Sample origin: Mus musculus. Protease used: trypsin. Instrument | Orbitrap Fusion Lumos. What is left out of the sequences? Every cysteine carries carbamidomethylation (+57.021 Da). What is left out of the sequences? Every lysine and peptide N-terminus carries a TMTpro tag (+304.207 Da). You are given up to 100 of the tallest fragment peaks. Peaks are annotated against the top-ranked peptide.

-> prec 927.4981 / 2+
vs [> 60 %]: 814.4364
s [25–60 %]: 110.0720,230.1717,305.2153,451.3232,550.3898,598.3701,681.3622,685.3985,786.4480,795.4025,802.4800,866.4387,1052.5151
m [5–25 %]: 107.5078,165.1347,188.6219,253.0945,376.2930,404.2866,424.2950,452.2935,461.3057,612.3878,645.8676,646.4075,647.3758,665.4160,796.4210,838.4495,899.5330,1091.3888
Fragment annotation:
110.07: immonium H
305.22: intact tag
424.30: a1
451.32: y1
452.29: b1
550.39: y2
665.42: y3
681.36: b3
795.40: b4
802.48: y4
838.45: a5
866.44: b5
1052.52: b6
Suggested sequence: FNDNAWHDVK [very high, 99%]
Elemental formula: C72[13C]14H126N18[15N]4O23 | Monoisotopic mass: 1852.9717 Da | Bonds covered: 8 of 9 | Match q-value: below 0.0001